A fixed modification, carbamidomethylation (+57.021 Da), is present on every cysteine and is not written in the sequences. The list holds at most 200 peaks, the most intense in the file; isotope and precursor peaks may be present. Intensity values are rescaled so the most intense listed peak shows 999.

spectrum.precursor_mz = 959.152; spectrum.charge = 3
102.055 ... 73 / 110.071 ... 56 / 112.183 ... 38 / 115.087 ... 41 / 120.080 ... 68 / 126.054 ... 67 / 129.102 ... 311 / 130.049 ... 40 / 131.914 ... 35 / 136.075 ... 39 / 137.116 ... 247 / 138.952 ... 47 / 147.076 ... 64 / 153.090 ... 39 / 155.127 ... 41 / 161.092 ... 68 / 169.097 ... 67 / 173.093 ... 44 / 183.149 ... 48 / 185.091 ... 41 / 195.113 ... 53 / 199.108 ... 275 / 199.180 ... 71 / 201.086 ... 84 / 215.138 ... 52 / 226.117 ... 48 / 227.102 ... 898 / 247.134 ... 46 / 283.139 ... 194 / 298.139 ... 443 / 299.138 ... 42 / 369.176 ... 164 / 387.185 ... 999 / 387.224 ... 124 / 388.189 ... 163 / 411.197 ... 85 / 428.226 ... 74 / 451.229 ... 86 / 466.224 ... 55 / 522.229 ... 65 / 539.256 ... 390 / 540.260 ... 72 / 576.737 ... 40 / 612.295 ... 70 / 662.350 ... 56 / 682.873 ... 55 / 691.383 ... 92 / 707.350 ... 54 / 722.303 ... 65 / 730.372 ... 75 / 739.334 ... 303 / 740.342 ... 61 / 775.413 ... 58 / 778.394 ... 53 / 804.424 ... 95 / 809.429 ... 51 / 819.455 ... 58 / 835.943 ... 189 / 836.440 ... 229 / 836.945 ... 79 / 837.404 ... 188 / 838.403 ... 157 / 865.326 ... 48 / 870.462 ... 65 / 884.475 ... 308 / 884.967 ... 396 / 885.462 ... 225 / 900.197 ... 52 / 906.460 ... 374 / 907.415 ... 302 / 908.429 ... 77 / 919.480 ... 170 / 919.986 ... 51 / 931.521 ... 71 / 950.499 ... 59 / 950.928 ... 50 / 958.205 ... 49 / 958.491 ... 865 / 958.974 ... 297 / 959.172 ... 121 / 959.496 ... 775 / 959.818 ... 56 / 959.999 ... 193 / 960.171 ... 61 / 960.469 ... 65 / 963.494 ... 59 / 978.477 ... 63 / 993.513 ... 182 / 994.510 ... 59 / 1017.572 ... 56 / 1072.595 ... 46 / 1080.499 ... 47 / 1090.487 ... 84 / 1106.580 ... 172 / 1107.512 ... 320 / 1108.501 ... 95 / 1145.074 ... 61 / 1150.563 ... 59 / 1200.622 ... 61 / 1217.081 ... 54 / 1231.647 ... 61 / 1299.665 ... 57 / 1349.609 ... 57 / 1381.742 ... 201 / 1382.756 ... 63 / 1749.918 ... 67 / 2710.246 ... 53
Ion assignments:
y4: 387.185
b3: 298.139
internal-PGQQQ: 539.256
b11: 1107.512
y19 2+: 884.475
b7: 739.334
b9: 907.415
y18 2+ 13C: 836.440
internal-PGQ: 283.139
y18 2+: 835.943
y10: 837.404
y11: 993.513
y12: 1106.580
y4-H2O: 369.176
y4 13C: 388.189
y10 13C: 838.403
internal-PAGPGA: 451.229
internal-PGQQ: 411.197
b11-NH3: 1090.487
b2: 201.086
y18 2+ 13C2: 836.945
y16-NH3 2+: 730.372
imm E: 102.055
internal-PGQQQ 13C: 540.260
y7: 612.295
y2: 161.092
y19-H2O: 1749.918
b7-NH3: 722.303
b10: 978.477
b7 13C: 740.342
y11 13C: 994.510
internal-PAAEP: 466.224
internal-PAG: 226.117
a2: 173.093
First choice: AEPGQQQPAAEPPPAEGLLRPAGPGAPEAA isolated at M+1 (90%)
Elemental formula: C125H196N36O42
Calculated monoisotopic mass: 2873.4308 Da
Intensity explained: 40%
Species: Homo sapiens
Precursor neutral mass: 2874.434 Da (M+1 peak)
Residues the ladder does not order: A1-E2, G4-Q7, P8-A9, P13-L18, P21-G23, P24-A26, P27-E28

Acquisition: organism=Homo sapiens. MS/MS fragmentation: HCD.